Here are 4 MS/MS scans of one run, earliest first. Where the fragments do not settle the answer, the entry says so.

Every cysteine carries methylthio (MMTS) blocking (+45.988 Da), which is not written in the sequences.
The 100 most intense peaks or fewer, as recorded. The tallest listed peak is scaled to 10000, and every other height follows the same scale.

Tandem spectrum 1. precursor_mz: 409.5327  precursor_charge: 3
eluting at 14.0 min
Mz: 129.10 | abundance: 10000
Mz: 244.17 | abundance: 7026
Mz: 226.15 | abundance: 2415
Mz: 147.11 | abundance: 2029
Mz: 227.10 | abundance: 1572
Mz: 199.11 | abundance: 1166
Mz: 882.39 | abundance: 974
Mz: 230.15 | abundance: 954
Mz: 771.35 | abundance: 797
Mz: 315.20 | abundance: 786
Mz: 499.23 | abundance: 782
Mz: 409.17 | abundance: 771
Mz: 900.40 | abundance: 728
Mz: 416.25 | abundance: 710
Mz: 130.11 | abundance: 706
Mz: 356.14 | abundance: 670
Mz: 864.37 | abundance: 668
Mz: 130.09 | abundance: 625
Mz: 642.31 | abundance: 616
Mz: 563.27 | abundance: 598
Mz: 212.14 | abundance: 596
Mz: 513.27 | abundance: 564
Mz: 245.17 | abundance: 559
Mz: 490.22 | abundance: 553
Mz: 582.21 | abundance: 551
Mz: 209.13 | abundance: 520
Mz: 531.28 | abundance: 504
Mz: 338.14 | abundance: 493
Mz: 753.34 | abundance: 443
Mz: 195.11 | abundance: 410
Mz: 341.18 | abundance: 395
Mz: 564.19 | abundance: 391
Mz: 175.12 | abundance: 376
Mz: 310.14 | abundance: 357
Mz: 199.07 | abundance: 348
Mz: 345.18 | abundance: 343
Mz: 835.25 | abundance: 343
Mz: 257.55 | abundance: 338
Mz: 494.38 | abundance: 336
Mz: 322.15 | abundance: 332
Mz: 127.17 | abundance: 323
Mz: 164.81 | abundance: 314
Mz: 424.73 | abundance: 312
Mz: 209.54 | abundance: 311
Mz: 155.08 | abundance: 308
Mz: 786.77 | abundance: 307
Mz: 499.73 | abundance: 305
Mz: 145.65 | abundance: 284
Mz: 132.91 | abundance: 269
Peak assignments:
129.10: y1-18
130.09: y1-17
130.11: y1-18 isotope
147.11: y1
199.11: internal PE-28
212.14: b2-18
226.15: y2-18
227.10: internal PE
230.15: b2
244.17: y2
245.17: y2 isotope
315.20: y3
338.14: internal PEE-18
356.14: internal PEE
416.25: y4
490.22: y9-18^2
499.23: y9^2
499.73: y9^2 isotope
513.27: y5-18
531.28: y5
563.27: y10^2
582.21: internal PEEE(-18.01)D
642.31: y6
753.34: y7-18
771.35: y7
882.39: y8-18
900.40: y8
First choice: TKPEEE(-18.01)DTAPK
Certainty: 0.55
Next best: TKPEE(-18.01)EDTAPK, probability 0.25; TKPEEED(-18.01)TAPK, probability 0.10

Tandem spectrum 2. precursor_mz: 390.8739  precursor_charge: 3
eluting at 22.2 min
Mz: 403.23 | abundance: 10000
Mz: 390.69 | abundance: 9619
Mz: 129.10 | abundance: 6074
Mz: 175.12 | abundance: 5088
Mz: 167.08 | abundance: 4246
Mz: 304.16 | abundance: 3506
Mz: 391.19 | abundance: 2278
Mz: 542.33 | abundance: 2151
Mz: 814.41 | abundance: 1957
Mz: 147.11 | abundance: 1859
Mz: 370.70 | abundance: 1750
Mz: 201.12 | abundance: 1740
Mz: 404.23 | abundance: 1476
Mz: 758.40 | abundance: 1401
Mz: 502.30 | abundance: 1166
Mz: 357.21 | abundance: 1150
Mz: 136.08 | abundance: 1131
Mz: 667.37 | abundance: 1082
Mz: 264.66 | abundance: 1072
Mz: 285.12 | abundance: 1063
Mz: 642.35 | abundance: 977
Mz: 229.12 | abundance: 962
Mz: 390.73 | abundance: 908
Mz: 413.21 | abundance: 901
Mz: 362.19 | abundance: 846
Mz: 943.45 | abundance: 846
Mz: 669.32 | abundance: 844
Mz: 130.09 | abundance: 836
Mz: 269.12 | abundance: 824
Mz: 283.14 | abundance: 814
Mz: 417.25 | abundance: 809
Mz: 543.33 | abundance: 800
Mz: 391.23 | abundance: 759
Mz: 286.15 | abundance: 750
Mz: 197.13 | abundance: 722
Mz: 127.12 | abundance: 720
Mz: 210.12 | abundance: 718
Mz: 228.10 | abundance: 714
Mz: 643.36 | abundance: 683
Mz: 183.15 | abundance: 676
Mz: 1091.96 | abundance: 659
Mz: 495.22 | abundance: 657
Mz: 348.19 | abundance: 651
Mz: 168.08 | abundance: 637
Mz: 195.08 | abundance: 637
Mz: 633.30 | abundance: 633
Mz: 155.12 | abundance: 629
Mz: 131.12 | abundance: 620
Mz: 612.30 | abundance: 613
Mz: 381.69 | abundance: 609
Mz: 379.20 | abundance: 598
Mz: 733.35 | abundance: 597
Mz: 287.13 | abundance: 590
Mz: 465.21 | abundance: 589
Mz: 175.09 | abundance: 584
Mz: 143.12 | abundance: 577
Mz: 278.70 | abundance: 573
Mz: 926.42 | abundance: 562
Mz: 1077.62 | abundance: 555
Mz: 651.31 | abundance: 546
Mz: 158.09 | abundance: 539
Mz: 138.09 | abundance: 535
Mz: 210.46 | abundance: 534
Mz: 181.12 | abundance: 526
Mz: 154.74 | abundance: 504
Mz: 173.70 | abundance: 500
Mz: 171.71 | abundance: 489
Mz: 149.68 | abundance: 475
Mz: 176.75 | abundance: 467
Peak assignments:
158.09: y1-17
175.12: y1
286.15: y2-18
287.13: y2-17
304.16: y2
357.21: b3
379.20: y7^2
403.23: y3
404.23: y3 isotope
502.30: y4
642.35: y6
643.36: y6 isotope
651.31: b7-18
669.32: b7
814.41: y8
926.42: y9-17
943.45: y9
First choice: KVEGDGT(-18.01)VVER
Certainty: 0.70
Next best: KVEGD(-18.01)GTVVER, probability 0.15

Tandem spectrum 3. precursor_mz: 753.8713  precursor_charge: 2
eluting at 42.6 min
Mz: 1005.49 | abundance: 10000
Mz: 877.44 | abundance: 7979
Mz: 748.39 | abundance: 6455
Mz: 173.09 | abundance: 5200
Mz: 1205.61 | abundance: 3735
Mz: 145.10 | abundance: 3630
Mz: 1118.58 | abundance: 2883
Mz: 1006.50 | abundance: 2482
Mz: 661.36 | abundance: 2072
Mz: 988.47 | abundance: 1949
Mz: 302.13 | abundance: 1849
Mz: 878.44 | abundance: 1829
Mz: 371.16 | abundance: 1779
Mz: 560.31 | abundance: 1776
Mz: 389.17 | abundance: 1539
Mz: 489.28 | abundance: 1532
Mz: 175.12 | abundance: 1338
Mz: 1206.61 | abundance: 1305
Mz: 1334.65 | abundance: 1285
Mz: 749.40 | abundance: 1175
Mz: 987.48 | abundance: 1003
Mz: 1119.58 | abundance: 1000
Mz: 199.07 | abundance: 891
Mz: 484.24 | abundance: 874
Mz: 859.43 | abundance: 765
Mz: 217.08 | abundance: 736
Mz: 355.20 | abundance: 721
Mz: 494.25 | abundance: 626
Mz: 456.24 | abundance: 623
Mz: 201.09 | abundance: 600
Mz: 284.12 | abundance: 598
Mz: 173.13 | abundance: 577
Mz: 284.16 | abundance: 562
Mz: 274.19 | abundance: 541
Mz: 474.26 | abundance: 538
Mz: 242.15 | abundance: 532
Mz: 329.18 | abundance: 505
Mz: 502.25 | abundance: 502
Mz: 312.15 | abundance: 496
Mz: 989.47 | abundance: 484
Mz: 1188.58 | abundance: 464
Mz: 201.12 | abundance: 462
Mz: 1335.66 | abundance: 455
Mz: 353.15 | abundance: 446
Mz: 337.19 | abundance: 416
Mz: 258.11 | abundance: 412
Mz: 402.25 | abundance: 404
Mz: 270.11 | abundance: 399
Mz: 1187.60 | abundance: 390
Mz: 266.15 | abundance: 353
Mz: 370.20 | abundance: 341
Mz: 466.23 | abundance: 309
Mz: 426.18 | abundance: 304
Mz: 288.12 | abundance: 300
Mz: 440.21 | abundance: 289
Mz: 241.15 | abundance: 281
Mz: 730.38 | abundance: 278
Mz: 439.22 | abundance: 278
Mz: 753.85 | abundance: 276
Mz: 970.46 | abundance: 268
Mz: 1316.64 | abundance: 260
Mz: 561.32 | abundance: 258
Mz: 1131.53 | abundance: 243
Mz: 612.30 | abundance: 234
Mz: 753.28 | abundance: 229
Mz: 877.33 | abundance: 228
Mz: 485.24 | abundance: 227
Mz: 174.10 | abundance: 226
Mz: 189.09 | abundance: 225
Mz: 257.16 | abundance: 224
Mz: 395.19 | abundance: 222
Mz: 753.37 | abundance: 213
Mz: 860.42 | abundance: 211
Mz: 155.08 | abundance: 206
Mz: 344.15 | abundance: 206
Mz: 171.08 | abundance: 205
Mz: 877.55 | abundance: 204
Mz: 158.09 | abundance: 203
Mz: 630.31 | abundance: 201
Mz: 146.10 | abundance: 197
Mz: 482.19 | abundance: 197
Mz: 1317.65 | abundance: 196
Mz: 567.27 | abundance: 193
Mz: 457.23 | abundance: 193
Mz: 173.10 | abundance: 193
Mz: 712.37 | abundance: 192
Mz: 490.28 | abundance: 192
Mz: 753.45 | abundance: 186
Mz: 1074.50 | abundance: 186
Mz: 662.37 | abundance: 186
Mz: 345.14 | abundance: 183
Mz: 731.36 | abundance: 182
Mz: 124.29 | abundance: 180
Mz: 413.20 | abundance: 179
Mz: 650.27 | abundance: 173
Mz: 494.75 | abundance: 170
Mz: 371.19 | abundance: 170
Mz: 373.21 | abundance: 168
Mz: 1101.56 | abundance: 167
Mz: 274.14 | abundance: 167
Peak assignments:
145.10: a2
146.10: a2 isotope
155.08: b2-18
158.09: y1-17
171.08: internal ST-18
173.09: b2
173.13: internal SL-28
174.10: b2 isotope
175.12: y1
189.09: internal ST
199.07: internal ES-18
201.09: internal AE
201.12: internal SL
217.08: internal ES
242.15: internal LQ
257.16: y2-17
258.11: internal QE
270.11: internal AES-18
274.14: a3
274.19: y2
284.12: b3-18
288.12: internal AES
302.13: b3
329.18: internal SLQ
345.14: internal QES
371.16: b4-18
371.19: internal LQE
389.17: b4
402.25: y3
439.22: y8^2
474.26: a5
484.24: b5-18
485.24: b5-18 isotope
489.28: y4
490.28: y4 isotope
494.25: y9-18^2
494.75: y9-18^2 isotope
502.25: b5
560.31: y5
561.32: y5 isotope
612.30: b6-18
630.31: b6
661.36: y6
662.37: y6 isotope
730.38: y7-18
748.39: y7
749.40: y7 isotope
859.43: y8-18
860.42: y8-18 isotope
877.44: y8
878.44: y8 isotope
987.48: y9-18
988.47: y9-17
989.47: y9-17 isotope
1005.49: y9
1006.50: y9 isotope
1118.58: y10
1119.58: y10 isotope
1187.60: y11-18
1188.58: y11-17
1205.61: y11
1206.61: y11 isotope
1316.64: y12-18
1317.65: y12-18 isotope
1334.65: y12
1335.66: y12 isotope
First choice: TAESLQESTASQVR
Certainty: 0.99

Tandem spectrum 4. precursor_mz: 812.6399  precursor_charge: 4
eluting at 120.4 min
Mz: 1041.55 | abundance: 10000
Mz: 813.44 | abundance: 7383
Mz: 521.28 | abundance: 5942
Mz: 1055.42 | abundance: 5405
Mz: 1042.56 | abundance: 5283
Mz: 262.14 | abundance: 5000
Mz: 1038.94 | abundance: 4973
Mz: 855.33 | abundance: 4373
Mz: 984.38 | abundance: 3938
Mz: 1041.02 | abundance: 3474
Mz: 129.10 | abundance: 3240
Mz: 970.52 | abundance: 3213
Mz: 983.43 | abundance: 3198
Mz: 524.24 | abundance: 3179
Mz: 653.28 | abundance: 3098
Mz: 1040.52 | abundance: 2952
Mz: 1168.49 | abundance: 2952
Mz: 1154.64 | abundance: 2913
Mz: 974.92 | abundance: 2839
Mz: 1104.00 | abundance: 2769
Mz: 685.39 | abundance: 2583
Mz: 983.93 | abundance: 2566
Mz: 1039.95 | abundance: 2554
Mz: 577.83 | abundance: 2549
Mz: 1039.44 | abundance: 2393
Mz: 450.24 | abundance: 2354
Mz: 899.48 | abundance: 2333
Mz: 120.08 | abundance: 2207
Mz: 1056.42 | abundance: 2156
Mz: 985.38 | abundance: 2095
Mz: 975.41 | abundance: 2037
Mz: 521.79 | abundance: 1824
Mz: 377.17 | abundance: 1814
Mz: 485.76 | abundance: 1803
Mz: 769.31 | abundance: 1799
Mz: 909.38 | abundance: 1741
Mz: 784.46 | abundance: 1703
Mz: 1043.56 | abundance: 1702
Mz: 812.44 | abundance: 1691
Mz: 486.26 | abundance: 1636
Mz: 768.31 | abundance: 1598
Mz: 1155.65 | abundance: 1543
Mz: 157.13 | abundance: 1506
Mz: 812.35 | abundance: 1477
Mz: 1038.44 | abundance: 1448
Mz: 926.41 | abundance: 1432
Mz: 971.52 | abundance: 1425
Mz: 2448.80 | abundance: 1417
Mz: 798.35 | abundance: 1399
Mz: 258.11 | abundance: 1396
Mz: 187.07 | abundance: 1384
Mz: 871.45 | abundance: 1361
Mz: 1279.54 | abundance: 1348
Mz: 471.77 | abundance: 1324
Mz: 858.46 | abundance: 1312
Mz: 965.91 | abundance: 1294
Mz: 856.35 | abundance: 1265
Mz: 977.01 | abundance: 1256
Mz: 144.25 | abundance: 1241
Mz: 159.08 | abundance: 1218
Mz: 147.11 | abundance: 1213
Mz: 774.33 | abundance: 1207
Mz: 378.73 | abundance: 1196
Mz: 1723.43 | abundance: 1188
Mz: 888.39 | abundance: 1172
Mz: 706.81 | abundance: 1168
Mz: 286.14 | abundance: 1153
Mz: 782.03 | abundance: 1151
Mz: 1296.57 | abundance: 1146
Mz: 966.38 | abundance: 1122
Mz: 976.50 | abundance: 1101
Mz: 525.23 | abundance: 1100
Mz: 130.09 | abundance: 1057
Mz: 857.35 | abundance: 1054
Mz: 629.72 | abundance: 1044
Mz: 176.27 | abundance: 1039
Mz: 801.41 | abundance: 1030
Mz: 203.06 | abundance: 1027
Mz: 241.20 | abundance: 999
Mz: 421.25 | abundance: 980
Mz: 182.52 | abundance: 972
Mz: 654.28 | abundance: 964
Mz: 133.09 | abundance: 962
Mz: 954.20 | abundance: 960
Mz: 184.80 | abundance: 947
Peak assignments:
120.08: F immonium
129.10: b2^2
130.09: y1-17
147.11: y1
159.08: internal DA-28
187.07: internal DA
203.06: internal SD
258.11: internal DAA
262.14: y2
286.14: internal DAV
377.17: y3
450.24: b8^2
485.76: b9^2
486.26: b9^2 isotope
521.28: b10^2
521.79: b10^2 isotope
524.24: y4
577.83: b11^2
653.28: y5
654.28: y5 isotope
685.39: b6
768.31: y6
774.33: y13^2
784.46: b7
855.33: y7
888.39: y15^2
899.48: b8
966.38: y8-18
970.52: b9
971.52: b9 isotope
974.92: y16-17^2
975.41: y16-17^2 isotope
976.50: b17^2
977.01: b17^2 isotope
983.43: y16^2
983.93: y16^2 isotope
984.38: y8
985.38: y8 isotope
1038.44: y17-18^2
1038.94: y17-17^2
1039.44: y17-17^2 isotope
1039.95: y17-17^2 2nd isotope
1040.52: b18^2
1041.02: b18^2 isotope
1041.55: b10
1042.56: b10 isotope
1043.56: b10 2nd isotope
1055.42: y9
1056.42: y9 isotope
1104.00: y18^2
1154.64: b11
1168.49: y10
1279.54: y11-17
1296.57: y11
First choice: KKIEDAVDAAIQW(+3.99)LDHNQLAESDEFDDK
Certainty: 0.90

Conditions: Organism: Marchantia polymorpha. Proteins were subjected to digestion with trypsin. Spectra were acquired by HCD fragmentation; the instrument was Orbitrap Exploris 480.